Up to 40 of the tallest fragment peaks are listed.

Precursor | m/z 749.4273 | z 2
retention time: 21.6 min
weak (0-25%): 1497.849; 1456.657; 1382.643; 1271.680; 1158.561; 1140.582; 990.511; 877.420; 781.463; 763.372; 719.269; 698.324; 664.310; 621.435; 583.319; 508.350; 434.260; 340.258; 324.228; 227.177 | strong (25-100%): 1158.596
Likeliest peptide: LLIPAINVN[Deamidated]DSVTK
How sure: fairly high, 95%
Modifications: deamidation on N9 | Molecular formula: C67H116N16O22 | Calculated monoisotopic mass: 1496.8450 Da | Share of listed intensity explained: 92% | Protein: Adenosylhomocysteinase (ahcY, B2UR10) | Species: Akkermansia muciniphila | Precursor neutral mass: 1496.840 Da | Order not shown by the fragments: P4-A5, N9-D10, S11-K14
Peaks accounted for: y4 = 434.260; y6 = 664.310; y7 = 763.372; y8 = 877.420; y9 = 990.511; y11 = 1158.596; y12 = 1271.680; b2 = 227.177; b3 = 340.258; b5 = 508.350; b6 = 621.435; y11-H2O = 1140.582; p = 1497.849; internal LIP = 324.228

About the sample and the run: The specimen is from Akkermansia muciniphila ATCC BAA-835. Sample details: strain: ATCC BAA-835; treatment: monoculture; medium: BHI base medium; material: cell pellet; time: 24 h. The peptides come from proteins digested with trypsin. The experiment used timsTOF Pro as its mass spectrometer.